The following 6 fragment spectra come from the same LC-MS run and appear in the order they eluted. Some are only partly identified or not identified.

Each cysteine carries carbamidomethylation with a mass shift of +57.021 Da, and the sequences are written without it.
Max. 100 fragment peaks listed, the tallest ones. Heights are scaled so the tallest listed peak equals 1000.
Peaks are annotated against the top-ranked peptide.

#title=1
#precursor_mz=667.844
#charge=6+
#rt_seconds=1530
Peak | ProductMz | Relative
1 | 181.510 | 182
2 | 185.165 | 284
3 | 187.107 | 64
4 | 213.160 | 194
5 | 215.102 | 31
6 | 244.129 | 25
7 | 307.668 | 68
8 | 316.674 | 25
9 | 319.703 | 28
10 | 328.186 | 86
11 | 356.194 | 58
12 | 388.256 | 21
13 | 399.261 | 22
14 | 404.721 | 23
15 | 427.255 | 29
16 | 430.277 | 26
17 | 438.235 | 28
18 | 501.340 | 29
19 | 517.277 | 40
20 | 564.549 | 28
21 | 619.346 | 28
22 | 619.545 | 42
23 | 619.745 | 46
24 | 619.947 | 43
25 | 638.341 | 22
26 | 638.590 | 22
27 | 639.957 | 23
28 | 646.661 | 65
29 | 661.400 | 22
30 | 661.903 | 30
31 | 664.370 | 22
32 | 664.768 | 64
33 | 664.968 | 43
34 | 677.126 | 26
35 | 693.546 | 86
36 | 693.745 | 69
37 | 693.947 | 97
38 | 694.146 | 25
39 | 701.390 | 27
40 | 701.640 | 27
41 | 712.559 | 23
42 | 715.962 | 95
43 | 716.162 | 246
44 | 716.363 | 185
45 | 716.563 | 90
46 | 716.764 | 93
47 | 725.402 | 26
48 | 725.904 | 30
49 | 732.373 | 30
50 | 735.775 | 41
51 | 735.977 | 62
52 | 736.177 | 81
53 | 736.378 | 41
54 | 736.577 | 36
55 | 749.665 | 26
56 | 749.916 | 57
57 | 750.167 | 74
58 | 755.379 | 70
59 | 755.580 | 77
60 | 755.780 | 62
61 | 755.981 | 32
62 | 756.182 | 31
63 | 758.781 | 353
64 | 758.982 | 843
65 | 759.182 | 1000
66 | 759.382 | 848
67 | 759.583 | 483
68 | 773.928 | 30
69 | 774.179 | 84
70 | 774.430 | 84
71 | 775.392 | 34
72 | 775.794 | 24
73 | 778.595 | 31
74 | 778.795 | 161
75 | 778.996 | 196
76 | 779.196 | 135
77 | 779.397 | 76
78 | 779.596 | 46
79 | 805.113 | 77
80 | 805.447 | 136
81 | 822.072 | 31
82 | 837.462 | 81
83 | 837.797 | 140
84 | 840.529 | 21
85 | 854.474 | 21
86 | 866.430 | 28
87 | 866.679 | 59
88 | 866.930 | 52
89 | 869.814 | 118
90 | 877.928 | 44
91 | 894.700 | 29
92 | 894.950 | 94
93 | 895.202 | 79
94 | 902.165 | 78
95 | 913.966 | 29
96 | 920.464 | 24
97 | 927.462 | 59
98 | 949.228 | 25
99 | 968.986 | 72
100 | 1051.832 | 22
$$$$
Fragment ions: 388.26 [y4] | 501.34 [y5 +L] | 319.70 [y6++ +H] | 854.47 [y8 +SE] | 732.37 [y13++] | 920.46 [y16++ +TQF] | 968.99 [y17++ +P] | 213.16 [b2 +IV] | 328.19 [b3 +D] | 427.26 [b4 +V] | 187.11 [y2-NH3] | 185.17 [a2] | 399.26 [a4]
Top candidate: IVDVLEMRPNDAADRVTAVPTQFHFHSTSEHLLAGK (0.90)
PTMs: none
Molecular formula: C176H277N51O54S
Monoisotopic mass: 4001.0218 Da
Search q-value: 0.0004
Residues the ladder does not order: I1-V2, L5-V19, T21-F23, H24-T28, S29-E30, L33-K36

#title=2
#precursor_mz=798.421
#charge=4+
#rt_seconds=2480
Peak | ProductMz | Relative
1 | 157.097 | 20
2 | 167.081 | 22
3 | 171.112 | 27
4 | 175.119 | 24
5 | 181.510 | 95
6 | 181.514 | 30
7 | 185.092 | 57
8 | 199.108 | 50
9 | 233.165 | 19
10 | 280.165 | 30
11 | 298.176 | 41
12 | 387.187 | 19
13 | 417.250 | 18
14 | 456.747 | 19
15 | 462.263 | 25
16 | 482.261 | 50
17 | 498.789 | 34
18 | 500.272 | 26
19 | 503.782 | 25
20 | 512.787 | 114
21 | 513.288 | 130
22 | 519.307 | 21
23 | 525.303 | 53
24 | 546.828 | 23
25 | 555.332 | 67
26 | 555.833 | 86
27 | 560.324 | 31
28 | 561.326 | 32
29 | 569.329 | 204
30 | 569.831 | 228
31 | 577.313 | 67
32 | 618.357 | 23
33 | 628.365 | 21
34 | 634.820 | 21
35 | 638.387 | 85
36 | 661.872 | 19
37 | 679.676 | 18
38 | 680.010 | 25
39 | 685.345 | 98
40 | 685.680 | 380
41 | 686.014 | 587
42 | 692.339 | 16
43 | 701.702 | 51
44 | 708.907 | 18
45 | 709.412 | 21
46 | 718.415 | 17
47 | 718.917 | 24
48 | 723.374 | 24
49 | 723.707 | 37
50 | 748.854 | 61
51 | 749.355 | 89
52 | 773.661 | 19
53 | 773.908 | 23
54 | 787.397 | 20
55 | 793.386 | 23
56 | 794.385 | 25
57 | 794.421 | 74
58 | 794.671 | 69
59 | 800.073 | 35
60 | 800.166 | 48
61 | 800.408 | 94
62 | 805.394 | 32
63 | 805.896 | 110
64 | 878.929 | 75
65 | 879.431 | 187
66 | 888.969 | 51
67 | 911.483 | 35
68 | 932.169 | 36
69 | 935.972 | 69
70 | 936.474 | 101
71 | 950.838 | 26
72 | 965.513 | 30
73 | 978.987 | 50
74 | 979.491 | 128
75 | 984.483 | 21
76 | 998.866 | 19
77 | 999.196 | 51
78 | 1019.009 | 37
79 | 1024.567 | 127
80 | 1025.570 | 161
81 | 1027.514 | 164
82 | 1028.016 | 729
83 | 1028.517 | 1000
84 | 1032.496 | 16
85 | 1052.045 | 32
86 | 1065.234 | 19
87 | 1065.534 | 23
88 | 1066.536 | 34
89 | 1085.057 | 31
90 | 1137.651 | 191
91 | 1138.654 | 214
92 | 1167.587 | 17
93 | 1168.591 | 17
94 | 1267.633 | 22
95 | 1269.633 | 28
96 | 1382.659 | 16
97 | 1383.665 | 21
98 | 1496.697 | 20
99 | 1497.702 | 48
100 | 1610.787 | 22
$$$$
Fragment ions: 175.12 [y1 +R] | 577.31 [y5] | 692.34 [y6 +D] | 793.39 [y7 +T] | 1065.53 [y10 +SGK] | 1267.63 [y12 +TT] | 1382.66 [y13 +D] | 1496.70 [y14 +N] | 748.85 [y14++] | 805.39 [y15++ +L] | 878.93 [y16++ +F] | 978.99 [y18++ +SI] | 1027.51 [y19++ +P] | 685.35 [y19+++] | 199.11 [b2 +TP] | 387.19 [b4 +TS] | 500.27 [b5 +I] | 628.37 [b6 +K] | 911.48 [b9 +GPE] | 1024.57 [b10 +L] | 512.79 [b10++] | 1137.65 [b11 +L] | 569.33 [b11++] | 1019.01 [y19-NH3++] | 482.26 [b5-H2O] | 503.78 [b10-H2O++] | 560.32 [b11-H2O++] | 708.91 [b14-H2O++] | 171.11 [a2] | 280.17 [int. LPS-H2O] | 298.18 [int. LPS] | 513.29 [b10++ 13C] | 569.83 [b11++ 13C] | 709.41 [b14-H2O++ 13C] | 749.36 [y14++ 13C] | 1025.57 [b10 13C] | 1138.65 [b11 13C] | 1383.67 [y13 13C]
Top candidate: TPTSIKGPELLPSIFLNDTTSGKTDGMTLR (0.99)
PTMs: none
Molecular formula: C139H232N36O47S
Monoisotopic mass: 3189.6591 Da
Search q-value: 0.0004
Residues the ladder does not order: T1-P2, T3-S4, G7-E9, S13-I14, S21-K23, G26-L29

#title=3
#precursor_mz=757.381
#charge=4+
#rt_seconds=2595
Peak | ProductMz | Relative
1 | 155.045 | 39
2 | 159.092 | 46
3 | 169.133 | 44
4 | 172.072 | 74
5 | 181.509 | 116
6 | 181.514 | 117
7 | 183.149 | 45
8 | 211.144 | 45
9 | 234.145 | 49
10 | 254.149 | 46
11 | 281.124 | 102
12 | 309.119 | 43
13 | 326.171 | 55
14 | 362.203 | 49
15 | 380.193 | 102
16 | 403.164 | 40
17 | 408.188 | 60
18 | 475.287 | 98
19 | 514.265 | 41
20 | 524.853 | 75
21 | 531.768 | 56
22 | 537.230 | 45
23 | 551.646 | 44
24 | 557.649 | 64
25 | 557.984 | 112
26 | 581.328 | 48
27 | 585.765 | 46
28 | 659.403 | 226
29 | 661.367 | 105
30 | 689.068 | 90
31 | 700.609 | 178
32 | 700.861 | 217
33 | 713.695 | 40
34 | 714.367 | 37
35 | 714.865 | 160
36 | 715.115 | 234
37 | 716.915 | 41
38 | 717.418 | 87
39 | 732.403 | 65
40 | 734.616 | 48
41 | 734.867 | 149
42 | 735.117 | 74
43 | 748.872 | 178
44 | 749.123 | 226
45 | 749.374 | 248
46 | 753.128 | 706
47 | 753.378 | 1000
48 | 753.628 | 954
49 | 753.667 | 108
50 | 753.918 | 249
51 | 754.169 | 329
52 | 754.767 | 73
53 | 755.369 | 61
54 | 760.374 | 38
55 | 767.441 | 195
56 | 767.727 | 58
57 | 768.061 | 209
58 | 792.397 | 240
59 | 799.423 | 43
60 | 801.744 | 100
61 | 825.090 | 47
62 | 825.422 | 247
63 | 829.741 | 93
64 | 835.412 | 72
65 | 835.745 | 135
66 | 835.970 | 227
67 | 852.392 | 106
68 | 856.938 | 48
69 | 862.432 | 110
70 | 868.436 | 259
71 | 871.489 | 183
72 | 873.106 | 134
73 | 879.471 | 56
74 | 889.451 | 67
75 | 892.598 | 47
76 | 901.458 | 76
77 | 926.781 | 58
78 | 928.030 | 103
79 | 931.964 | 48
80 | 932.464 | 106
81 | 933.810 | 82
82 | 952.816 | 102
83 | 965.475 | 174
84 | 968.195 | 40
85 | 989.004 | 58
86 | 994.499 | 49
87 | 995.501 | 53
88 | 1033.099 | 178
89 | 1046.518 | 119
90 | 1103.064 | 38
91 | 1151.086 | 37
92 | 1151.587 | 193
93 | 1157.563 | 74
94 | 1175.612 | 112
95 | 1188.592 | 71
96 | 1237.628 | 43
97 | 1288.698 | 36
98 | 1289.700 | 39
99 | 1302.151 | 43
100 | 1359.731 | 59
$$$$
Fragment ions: 234.15 [y2 +SK] | 362.20 [y3 +Q] | 475.29 [y4 +L] | 661.37 [y5 +W] | 732.40 [y6 +A] | 879.47 [y7 +F] | 994.50 [y8 +D] | 1157.56 [y9 +Y] | 931.96 [y15++] | 1151.09 [y19++] | 767.73 [y19+++] | 825.09 [y21+++ +AT] | 172.07 [b2 +GN] | 155.05 [b2-NH3] | 309.12 [b4-NH3] | 408.19 [b5-NH3] | 537.23 [b6-NH3] | 753.13 [p-NH3++++] | 159.09 [Imm-W] | 753.38 [p-NH3++++ 13C] | 753.63 [p-NH3++++ 13C2] | 932.46 [y15++ 13C] | 995.50 [y8 13C]
Top candidate: GNGPVEATPIDISHRDPIYDFAWLQSK (0.90)
PTMs: none
Molecular formula: C137H204N36O42
Monoisotopic mass: 3025.4934 Da
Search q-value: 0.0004
Residues the ladder does not order: G1-N2, G3-E6, A7-T8, P9-I12, S13-I18, S26-K27
Further peaks fit a co-eluting peptide: KGYTCLELPLIAHTDGPDRPLLPALLR [z=4] - 852.39 [b7] | 892.60 [y8] | 965.48 [b8] | 1175.61 [b10] | 1288.70 [b11] | 1359.73 [b12]

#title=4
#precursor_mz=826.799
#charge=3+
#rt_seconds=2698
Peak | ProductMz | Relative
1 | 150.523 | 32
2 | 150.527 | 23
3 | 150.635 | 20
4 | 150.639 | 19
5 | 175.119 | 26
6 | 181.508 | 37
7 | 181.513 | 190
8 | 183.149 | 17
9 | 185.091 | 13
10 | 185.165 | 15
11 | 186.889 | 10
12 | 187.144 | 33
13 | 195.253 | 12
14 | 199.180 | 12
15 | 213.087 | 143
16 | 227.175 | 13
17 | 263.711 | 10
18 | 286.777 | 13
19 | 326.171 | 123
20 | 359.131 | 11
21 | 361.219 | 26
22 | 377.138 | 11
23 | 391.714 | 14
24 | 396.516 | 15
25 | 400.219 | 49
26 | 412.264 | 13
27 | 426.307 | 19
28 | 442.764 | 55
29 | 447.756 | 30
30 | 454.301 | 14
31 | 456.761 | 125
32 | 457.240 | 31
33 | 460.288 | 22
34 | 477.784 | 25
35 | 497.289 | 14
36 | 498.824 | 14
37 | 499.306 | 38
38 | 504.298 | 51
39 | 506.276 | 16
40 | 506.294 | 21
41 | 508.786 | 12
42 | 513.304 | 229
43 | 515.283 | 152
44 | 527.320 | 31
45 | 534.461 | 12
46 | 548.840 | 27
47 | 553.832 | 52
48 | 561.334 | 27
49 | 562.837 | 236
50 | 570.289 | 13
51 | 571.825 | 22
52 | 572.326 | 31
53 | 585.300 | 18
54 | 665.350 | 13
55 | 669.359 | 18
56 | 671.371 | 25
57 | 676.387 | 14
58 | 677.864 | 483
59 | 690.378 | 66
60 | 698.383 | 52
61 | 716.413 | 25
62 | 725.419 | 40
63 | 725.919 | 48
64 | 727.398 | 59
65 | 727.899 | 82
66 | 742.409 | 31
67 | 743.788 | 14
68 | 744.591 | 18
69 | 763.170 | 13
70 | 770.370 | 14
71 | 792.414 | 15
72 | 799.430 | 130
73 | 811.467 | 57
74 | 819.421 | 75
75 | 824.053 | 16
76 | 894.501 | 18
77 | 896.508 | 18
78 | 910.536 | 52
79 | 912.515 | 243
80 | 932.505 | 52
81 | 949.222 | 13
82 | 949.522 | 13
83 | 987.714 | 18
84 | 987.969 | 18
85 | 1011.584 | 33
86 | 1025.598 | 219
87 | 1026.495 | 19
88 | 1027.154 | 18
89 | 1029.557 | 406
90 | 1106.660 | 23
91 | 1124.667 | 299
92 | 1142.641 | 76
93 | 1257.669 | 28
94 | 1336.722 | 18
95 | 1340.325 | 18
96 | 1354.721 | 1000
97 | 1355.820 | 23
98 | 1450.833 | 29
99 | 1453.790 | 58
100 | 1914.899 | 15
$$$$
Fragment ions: 175.12 [y1 +R] | 361.22 [y3 +SV] | 460.29 [y4 +V] | 561.33 [y5 +T] | 690.38 [y6 +E] | 819.42 [y7 +E] | 932.51 [y8 +L] | 1029.56 [y9 +P] | 515.28 [y9++] | 1142.64 [y10 +L] | 571.83 [y10++] | 1257.67 [y11 +D] | 1354.72 [y12 +P] | 677.86 [y12++] | 1453.79 [y13 +V] | 727.40 [y13++] | 671.37 [b7] | 742.41 [b8 +A] | 799.43 [b9 +G] | 400.22 [b9++] | 912.52 [b10 +L] | 456.76 [b10++] | 1025.60 [b11 +L] | 513.30 [b11++] | 1124.67 [b12 +V] | 562.84 [b12++] | 725.42 [b15++ +PDL] | 506.28 [y9-H2O++] | 894.50 [b10-H2O] | 447.76 [b10-H2O++] | 504.30 [b11-H2O++] | 1106.66 [b12-H2O] | 553.83 [b12-H2O++] | 716.41 [b15-H2O++] | 187.14 [a2] | 185.09 [int. PD-CO] | 199.18 [int. LL-CO] | 213.09 [int. PD] | 227.18 [int. LL] | 326.17 [int. PDL] | 665.35 [int. PDLPLE] | 725.92 [b15++ 13C] | 727.90 [y13++ 13C]
Top candidate: TIKEAGAAGLLVPDLPLEETVSVR (0.99)
PTMs: none
Molecular formula: C110H188N28O36
Monoisotopic mass: 2477.3741 Da
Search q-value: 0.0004
Residues the ladder does not order: T1-A7, S22-V23

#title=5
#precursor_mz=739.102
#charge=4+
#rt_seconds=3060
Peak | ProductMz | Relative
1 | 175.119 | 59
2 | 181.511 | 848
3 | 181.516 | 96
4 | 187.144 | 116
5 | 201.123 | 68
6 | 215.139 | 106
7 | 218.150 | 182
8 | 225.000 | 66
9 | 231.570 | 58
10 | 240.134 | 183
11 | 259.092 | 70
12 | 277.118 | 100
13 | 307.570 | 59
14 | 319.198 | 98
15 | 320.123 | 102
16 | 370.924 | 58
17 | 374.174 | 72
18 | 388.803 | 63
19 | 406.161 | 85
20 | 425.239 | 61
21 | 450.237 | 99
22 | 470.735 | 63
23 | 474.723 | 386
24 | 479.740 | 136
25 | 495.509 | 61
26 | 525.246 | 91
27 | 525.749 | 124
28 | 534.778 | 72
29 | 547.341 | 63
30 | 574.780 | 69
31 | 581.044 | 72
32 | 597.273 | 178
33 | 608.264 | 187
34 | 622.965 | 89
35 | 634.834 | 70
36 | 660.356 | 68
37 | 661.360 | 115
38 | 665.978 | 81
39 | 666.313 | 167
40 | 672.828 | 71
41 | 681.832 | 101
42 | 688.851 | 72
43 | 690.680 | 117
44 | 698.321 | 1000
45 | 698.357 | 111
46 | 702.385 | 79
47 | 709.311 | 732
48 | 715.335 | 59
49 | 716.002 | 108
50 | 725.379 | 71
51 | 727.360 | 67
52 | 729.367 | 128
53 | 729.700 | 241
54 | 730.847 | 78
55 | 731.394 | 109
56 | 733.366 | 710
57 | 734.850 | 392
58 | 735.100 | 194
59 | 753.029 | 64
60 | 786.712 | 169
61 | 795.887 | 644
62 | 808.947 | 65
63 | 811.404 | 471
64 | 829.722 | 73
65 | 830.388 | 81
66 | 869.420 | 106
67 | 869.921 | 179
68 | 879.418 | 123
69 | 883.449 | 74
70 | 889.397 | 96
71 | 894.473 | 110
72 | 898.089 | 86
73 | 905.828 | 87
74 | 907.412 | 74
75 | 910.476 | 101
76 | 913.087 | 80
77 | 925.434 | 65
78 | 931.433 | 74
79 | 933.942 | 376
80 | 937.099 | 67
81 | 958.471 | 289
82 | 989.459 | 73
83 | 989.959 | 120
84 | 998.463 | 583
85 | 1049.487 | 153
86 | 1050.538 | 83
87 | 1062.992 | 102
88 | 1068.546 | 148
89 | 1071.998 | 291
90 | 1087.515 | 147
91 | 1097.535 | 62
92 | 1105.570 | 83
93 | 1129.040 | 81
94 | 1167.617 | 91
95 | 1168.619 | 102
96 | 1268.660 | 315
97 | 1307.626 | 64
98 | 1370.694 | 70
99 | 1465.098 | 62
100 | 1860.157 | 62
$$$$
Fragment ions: 218.15 [y2 +AK] | 319.20 [y3 +T] | 450.24 [y4 +M] | 597.27 [y5 +M(+15.99)] | 698.32 [y6 +T] | 811.40 [y7 +L] | 958.47 [y8 +F] | 479.74 [y8++] | 1087.52 [y9 +E] | 702.39 [b6] | 681.83 [b13++] | 795.89 [b15++ +ID] | 869.42 [b16++ +F] | 933.94 [b17++ +E] | 622.97 [b17+++] | 998.46 [b18++ +E] | 665.98 [b18+++] | 1072.00 [b19++ +F] | 201.12 [y2-NH3] | 894.47 [y8-CH4SO] | 470.74 [y8-H2O++] | 672.83 [b13-H2O++] | 729.37 [b14-H2O++] | 925.43 [b17-NH3++] | 989.46 [b18-H2O++] | 989.96 [b18-NH3++] | 1062.99 [b19-H2O++] | 734.85 [p-NH3++++] | 406.16 [int. FEE] | 666.31 [b18+++ 13C] | 735.10 [p-NH3++++ 13C] | 869.92 [b16++ 13C]
Top candidate: KMISEIDKDGSGTIDFEEFLTM(+15.99)MTAK (0.80); KMISEIDKDGSGTIDFEEFLTMM(+15.99)TAK (0.05)

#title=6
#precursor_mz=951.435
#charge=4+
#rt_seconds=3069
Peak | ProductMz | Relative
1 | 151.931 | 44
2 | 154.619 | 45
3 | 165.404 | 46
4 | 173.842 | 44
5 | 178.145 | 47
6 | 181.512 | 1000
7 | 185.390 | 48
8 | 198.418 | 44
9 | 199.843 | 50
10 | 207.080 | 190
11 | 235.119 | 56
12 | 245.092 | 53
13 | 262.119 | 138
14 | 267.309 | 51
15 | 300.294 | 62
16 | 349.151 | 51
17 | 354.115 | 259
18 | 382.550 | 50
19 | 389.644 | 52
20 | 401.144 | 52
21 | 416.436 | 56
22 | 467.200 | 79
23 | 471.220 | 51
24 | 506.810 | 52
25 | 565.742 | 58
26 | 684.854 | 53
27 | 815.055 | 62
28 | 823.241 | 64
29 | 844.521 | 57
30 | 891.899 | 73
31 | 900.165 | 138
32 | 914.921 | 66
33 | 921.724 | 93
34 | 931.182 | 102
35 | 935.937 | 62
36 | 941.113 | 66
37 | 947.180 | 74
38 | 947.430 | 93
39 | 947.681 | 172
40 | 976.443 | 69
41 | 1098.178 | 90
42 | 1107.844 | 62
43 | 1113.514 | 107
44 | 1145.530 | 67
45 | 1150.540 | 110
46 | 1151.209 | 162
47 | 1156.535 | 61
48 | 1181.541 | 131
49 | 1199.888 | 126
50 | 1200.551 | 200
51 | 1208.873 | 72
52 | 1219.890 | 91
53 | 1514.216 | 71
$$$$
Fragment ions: 207.08 [y2 +GM] | 354.12 [y3 +M(+15.99)] | 467.20 [y4 +L] | 262.12 [b2 +FN] | 1150.54 [b31+++] | 245.09 [b2-NH3] | 947.18 [p-NH3++++] | 947.43 [p-NH3++++ 13C] | 947.68 [p-NH3++++ 13C2]
Top candidate: FNGNDMVPHFTTFSAVPHPDVKPMAYANSYLM(+15.99)GM (0.55); other (0.45)

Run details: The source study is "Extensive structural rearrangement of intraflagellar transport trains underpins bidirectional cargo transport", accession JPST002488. The sample is from Chlamydomonas reinhardtii. Experimental condition: strain: CC-4422 (dhc1b-3, mt+); genotype: dhc1b-3 temperature-sensitive dynein-2 heavy chain mutant; material: cilia; treatment: 34 °C for 10 hours, in situ DSSO cross-linking; medium: Tris-acetate-phosphate (TAP); extract: DSSO cross-linked peptides, size exclusion chromatography fraction; fraction: SEC A4. The enzyme used for digestion was trypsin. Source instrument: Orbitrap Eclipse.